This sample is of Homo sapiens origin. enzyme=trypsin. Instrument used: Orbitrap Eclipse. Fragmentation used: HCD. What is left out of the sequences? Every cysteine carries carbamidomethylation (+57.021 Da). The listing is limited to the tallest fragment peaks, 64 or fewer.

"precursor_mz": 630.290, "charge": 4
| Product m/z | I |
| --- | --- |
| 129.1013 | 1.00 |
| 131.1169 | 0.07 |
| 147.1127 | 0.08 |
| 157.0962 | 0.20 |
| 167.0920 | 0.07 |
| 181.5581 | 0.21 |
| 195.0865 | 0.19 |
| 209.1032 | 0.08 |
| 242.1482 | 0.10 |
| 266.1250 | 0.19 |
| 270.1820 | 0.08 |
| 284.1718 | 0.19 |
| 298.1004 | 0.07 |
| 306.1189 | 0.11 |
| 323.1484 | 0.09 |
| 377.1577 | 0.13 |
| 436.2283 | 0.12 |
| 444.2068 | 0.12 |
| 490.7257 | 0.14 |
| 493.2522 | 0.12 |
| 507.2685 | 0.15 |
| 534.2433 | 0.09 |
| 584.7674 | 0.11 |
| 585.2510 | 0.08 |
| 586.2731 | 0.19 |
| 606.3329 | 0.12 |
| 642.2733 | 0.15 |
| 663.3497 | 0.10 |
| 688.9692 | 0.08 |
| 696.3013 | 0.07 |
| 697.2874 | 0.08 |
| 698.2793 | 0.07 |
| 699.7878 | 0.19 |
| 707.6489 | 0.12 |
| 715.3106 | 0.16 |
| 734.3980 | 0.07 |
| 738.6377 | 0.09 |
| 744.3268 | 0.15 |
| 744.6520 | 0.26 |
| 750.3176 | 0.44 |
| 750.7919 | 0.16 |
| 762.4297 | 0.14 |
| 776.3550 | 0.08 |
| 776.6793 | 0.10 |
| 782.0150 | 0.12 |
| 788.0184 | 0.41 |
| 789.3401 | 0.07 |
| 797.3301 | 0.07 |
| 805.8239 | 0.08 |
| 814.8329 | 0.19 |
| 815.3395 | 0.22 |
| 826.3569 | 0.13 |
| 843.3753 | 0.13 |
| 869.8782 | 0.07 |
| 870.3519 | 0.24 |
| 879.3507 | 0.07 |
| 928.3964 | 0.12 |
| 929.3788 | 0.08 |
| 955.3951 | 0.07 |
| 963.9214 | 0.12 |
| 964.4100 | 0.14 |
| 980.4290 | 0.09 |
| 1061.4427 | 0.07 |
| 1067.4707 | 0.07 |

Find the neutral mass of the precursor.
The value is 2517.131 Da, the product of (m/z − 1.00728) and 4.

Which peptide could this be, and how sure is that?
{"GVLQGHAVQETDDTSHQEAACHK": "99%"}

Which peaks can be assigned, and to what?
147.1127 y1 +K, 284.1718 y2 +H, 444.2068 y3 +C, 586.2731 y5 +AA, 715.3106 y6 +E, 843.3753 y7 +Q, 980.4290 y8 +H, 490.7257 y8++, 1067.4707 y9 +S, 534.2433 y9++, 584.7674 y10++ +T, 642.2733 y11++ +D, 699.7878 y12++ +D, 750.3176 y13++ +T, 814.8329 y14++ +E, 928.3964 y16++ +VQ, 963.9214 y17++ +A, 707.6489 y19+++ +GH, 788.0184 y21+++ +LQ, 157.0962 b2 +GV, 270.1820 b3 +L, 663.3497 b7, 762.4297 b8 +V, 698.2793 y6-NH3, 826.3569 y7-NH3, 805.8239 y14-H2O++, 870.3519 y15-NH3++, 955.3951 y17-NH3++, 129.1013 a2, 167.0920 GH-CO internal, 195.0865 GH internal, 209.1032 HA internal, 242.1482 LQ internal, 266.1250 HQ internal, 323.1484 QGH internal, 436.2283 LQGH internal, 815.3395 y14++ iso1

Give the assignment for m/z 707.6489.
At m/z 707.6489: y19+++, corresponding to the last 19 residues (GHAVQETDDTSHQEAACHK), charge 3+.

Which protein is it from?
Alpha-1-antiproteinase (SERPINA1, P34955, Bos taurus), residues 25 to 47.